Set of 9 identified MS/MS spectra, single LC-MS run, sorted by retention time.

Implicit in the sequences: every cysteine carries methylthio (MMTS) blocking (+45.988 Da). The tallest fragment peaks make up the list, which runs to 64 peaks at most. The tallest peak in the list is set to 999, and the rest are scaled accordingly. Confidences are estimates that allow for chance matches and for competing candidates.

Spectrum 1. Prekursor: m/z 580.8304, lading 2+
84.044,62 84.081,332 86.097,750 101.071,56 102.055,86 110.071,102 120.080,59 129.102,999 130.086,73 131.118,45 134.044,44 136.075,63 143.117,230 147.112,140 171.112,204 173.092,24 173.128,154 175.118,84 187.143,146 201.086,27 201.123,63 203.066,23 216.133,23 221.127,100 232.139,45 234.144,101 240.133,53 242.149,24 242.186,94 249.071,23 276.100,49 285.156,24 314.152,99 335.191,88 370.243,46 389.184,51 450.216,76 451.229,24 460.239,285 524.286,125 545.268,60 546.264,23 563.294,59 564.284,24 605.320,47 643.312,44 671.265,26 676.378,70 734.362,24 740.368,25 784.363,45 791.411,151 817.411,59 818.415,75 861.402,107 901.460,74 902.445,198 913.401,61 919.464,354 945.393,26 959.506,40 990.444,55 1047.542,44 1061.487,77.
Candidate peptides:
1. IKQDLLDSTK: 0.98
Molecular formula: C50H89N13O18
Protein: Cullin-3 (CUL3, P53202)
Order not fixed by the main ion series: S8-T9
Assignments:
84.044,immonium Q-NH3
84.081,immonium K-NH3
86.097,immonium L/I
101.071,immonium Q
129.102,y1-H2O
130.086,y1-NH3
147.112,y1
242.186,b2
335.191,y3
370.243,b3
450.216,y4
451.229,y8-H2O++
460.239,y8++
524.286,y9++
563.294,y5
676.378,y6
791.411,y7
901.460,y8-H2O
902.445,y8-NH3
919.464,y8

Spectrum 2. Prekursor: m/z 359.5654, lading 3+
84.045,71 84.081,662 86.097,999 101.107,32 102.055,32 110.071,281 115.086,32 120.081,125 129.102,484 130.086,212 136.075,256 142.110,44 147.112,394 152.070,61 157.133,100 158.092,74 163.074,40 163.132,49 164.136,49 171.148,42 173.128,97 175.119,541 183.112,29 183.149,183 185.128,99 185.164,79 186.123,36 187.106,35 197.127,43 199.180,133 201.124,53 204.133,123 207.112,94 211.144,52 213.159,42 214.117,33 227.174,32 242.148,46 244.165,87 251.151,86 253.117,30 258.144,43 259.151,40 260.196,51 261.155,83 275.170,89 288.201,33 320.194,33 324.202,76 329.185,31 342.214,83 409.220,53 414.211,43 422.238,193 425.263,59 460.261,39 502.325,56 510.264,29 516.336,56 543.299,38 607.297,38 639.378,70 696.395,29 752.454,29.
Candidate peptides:
1. KVPLHLLEK: 0.99
Molecular formula: C51H89N13O12
Protein: Actin-like protein ARP8 (ARP8, Q12386)
Order not fixed by the main ion series: K1-V2, L6-E8
Assignments:
84.045,immonium E-H2O
84.081,immonium K-NH3
86.097,immonium L/I
101.107,a1
102.055,immonium E
110.071,immonium H
129.102,y1-H2O
130.086,y1-NH3
147.112,y1
211.144,b2-NH3
258.144,y2-H2O
320.194,y5++
425.263,y7++
502.325,y4
639.378,y5
752.454,y6

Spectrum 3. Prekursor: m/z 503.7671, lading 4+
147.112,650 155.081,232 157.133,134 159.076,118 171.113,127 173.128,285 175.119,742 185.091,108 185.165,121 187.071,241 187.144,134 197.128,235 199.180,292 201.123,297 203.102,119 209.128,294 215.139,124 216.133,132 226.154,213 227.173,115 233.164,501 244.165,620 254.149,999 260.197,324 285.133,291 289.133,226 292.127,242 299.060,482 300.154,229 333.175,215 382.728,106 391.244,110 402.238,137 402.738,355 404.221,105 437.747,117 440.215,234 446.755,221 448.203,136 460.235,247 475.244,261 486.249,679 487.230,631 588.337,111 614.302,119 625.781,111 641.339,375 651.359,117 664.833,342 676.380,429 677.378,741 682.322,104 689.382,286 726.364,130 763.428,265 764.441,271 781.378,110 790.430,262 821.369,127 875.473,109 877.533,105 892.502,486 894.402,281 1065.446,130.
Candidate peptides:
1. IGELSALTEQSNKPYHPK: 0.90
Molecular formula: C89H142N24O29
Protein: Protein DSF2 (DSF2, P38213)
Order not fixed by the main ion series: I1-G2, L4-L7, E9-K13, P14-H16
Assignments:
147.112,y1
171.113,b2
226.154,y2-H2O
244.165,y2
300.154,b3
614.302,y10++
641.339,y5
664.833,y11++
726.364,b14-NH3++

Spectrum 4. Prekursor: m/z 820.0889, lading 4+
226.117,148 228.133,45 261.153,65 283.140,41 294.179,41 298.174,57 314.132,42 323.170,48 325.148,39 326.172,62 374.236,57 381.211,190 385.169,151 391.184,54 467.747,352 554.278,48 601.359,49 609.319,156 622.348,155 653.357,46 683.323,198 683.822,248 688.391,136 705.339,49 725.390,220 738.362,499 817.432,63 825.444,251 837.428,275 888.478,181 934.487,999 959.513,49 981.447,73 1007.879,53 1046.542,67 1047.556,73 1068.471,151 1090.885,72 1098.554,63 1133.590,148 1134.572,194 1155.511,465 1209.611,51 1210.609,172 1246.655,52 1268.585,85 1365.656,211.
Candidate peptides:
1. DKWSEDENDTEEQHSNSCYPVEIDSFK: 0.90
Molecular formula: C137H197N35O55S2
Protein: Protein SLM4 (SLM4, P38247)
Order not fixed by the main ion series: D1-C18, I23-D24, F26-K27
Assignments:
226.117,b2-H2O
294.179,y2
326.172,internal-PVE
381.211,y3
467.747,y8++
554.278,internal-PVEID
609.319,y5
738.362,y6
837.428,y7
934.487,y8
1007.879,b17-NH3++
1090.885,b18++

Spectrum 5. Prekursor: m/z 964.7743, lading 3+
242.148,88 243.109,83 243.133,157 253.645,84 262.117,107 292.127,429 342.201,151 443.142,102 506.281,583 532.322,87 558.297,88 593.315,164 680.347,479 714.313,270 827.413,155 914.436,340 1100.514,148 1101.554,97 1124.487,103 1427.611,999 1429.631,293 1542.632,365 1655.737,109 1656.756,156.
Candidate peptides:
1. YQQSQDIFNIIDPDDDASFSSPPHR: 0.90
Molecular formula: C126H182N34O45
Protein: GID complex subunit 7 (GID7, P25569)
Order not fixed by the main ion series: Y1-Q2, Q3-N9, P13-D15, D16-A17, P22-R25
Assignments:
253.645,y4++
262.117,internal-FN
292.127,b2
342.201,internal-IID
443.142,internal-DPDD
506.281,y4
593.315,y5
680.347,y6
714.313,y13++
827.413,y7
914.436,y8
1100.514,y10
1124.487,b9
1427.611,y13
1542.632,y14
1655.737,y15

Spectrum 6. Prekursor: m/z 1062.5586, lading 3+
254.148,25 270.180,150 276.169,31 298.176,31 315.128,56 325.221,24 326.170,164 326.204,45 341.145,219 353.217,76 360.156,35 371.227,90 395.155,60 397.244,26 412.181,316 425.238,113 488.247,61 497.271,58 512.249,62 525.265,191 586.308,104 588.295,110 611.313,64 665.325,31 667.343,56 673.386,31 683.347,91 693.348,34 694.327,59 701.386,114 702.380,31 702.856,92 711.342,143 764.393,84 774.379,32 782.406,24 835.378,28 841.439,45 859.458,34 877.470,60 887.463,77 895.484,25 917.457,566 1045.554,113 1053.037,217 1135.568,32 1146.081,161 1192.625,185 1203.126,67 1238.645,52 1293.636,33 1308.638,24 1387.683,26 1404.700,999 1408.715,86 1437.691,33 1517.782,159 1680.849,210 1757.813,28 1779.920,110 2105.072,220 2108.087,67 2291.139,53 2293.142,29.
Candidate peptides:
1. VLGTPNEAIWPDIVYLPDFKPSFPQWR: 0.99
Molecular formula: C154H221N35O39
Protein: Cyclin-dependent kinase 1 (CDC28, P00546)
Order not fixed by the main ion series: V1-G3, P5-A8, P11-D12, P17-D18, P21-F23, P24-R27
Assignments:
270.180,b3
276.169,internal-FK
315.128,internal-NEA
326.170,internal-PDI
341.145,internal-PNE
353.217,b4-H2O
360.156,internal-PDF
371.227,b4
412.181,internal-PNEA
425.238,internal-PDIV
488.247,internal-PDFK
512.249,internal-IWPD
525.265,internal-PNEAI
586.308,y4
588.295,y9-NH3++
693.348,b7-H2O
701.386,internal-PDIVYL
702.856,y11++
711.342,internal-PNEAIW
764.393,b8-H2O
782.406,b8
877.470,b9-H2O
895.484,b9
917.457,y7
1045.554,y8
1053.037,y17++
1146.081,y18++
1192.625,y9
1293.636,b12
1387.683,y11-NH3
1404.700,y11
1517.782,y12
1680.849,y13
1779.920,y14
2105.072,y17
2291.139,y18

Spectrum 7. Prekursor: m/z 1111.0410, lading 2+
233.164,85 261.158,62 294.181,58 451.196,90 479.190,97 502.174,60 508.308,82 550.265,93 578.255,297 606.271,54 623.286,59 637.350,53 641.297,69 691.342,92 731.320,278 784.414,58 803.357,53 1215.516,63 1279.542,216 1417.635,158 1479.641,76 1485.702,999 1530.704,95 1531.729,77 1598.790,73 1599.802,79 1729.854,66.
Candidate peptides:
1. FLGSSMLPSDSDSLFETLFK: 0.90
Molecular formula: C101H153N21O33S
Protein: DNA repair and recombination protein RDH54 (RDH54, P38086)
Order not fixed by the main ion series: F1-L2, G3-S5, P8-L14, T17-L18, F19-K20
Assignments:
233.164,a2
261.158,b2
294.181,y2
502.174,internal-PSDSD
508.308,y4
623.286,b6
637.350,y5
784.414,y6
1485.702,y13
1598.790,y14
1599.802,y14 M+1
1729.854,y15

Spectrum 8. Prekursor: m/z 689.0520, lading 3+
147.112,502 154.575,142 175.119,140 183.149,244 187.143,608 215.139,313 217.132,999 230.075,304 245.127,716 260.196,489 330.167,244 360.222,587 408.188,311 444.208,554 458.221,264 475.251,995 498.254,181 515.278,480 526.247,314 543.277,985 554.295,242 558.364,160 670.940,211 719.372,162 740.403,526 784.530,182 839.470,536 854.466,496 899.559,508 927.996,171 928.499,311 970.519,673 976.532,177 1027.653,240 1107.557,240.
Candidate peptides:
1. IPFYLSEGMKDILNALLK: 0.99
Molecular formula: C97H157N21O26S
Protein: Serine/threonine-protein kinase YPK3 (YPK3, P38070)
Order not fixed by the main ion series: Y4-M9, N14-A15
Assignments:
147.112,y1
183.149,a2
187.143,y3++
260.196,y2
330.167,internal-LSE
408.188,internal-PFY
558.364,y5
784.530,y7
854.466,y15++
899.559,y8
927.996,y16++
928.499,y16++ M+1
976.532,y17++
1027.653,y9

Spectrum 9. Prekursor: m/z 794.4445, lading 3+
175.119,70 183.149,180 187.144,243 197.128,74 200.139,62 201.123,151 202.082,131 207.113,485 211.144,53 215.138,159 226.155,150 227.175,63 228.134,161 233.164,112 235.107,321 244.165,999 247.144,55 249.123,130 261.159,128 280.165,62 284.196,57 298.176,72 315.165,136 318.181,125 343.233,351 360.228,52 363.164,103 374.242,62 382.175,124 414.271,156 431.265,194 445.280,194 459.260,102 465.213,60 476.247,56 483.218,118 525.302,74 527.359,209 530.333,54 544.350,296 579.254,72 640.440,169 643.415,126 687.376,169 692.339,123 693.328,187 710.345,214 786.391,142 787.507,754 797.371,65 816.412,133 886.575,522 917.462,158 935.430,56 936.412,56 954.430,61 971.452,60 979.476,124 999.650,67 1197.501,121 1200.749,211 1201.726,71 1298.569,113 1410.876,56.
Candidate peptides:
1. SFFTNLSSSPISNLVFLLAVPK: 0.99
Molecular formula: C113H177N25O31
Protein: ADP-ribosylation factor-binding protein GGA2 (GGA2, P38817)
Order not fixed by the main ion series: S1-F2, N5-L6, P10-I11, S12-N13, P21-K22
Assignments:
183.149,internal-PI-CO
197.128,internal-VP
200.139,internal-NL-CO
201.123,internal-LS
202.082,internal-SN
207.113,a2
211.144,internal-PI
226.155,y2-H2O
227.175,internal-LL
228.134,internal-NL
233.164,internal-FL-CO
235.107,b2
244.165,y2
247.144,internal-VF
249.123,internal-FT
261.159,internal-FL
280.165,internal-SPI-H2O
284.196,internal-LAV
298.176,internal-SPI
315.165,internal-NLS
343.233,y3
360.228,internal-LVF
363.164,internal-FTN
374.242,internal-FLL
382.175,b3
414.271,y4
445.280,internal-FLLA
465.213,b4-H2O
476.247,internal-FTNL
483.218,b4
525.302,internal-PISNL
527.359,y5
579.254,b5-H2O
640.440,y6
692.339,b6-H2O
693.328,b6-NH3
710.345,b6
787.507,y7
797.371,b7
886.575,y8
954.430,b9-NH3
971.452,b9
999.650,y9
1200.749,y11
1410.876,y13

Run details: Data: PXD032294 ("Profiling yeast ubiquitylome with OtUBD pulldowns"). Sample: Saccharomyces cerevisiae. Conditions of this sample: material: whole cell lysate, affinity pulldown eluate; medium: YPD; time: mid-exponential phase. Proteolysis: trypsin. The instrument was Q Exactive.